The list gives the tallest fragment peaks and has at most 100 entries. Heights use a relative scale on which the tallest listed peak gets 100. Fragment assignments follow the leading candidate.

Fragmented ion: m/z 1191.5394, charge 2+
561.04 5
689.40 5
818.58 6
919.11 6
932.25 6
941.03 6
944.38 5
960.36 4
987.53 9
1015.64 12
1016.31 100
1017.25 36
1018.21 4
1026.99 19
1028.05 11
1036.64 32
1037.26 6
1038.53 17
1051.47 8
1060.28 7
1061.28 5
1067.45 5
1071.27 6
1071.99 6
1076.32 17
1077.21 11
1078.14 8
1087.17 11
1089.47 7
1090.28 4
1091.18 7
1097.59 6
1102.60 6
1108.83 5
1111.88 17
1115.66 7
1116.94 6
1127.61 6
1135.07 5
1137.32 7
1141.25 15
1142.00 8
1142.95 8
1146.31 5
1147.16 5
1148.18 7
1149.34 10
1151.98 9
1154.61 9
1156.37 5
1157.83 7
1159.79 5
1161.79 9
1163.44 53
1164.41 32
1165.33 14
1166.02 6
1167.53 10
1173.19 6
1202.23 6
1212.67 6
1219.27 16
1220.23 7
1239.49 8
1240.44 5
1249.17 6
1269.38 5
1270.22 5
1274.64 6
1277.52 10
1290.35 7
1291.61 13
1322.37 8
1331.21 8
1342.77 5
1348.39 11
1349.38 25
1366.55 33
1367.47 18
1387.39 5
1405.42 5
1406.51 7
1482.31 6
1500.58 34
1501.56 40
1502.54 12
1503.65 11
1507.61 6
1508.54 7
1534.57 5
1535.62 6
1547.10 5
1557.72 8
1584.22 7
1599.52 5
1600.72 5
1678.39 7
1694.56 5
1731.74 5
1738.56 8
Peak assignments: 561.04 = y5; 689.40 = y7; 1016.31 = y10; 1163.44 = y11; 1534.57 = y14; 1738.56 = y16; 1219.27 = b11; 1366.55 = b12; 960.36 = b9-NH3; 1348.39 = b12-H2O; 1349.38 = b12-NH3; 1017.25 = y10 iso1; 1164.41 = y11 iso1; 1220.23 = b11 iso1; 1367.47 = b12 iso1
Rank 1: VDSDNLCTEEIFPTEGAGTDLR
Confidence: 0.90
Elemental formula: C99H156N26O40S | Calculated monoisotopic mass: 2381.0693 Da | Error: -2.1 ppm | Intensity explained: 33% | Bond coverage: 6 of 21 | Observed mass: 2381.064 Da | Stretches of unproven order: V1-L6, C7-T8, E9-I11, P13-E15, G16-A17, G18-R22

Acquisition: enzyme=trypsin. The method of fragmentation was CID. MS2 resolution: low (0.5 m/z tolerance).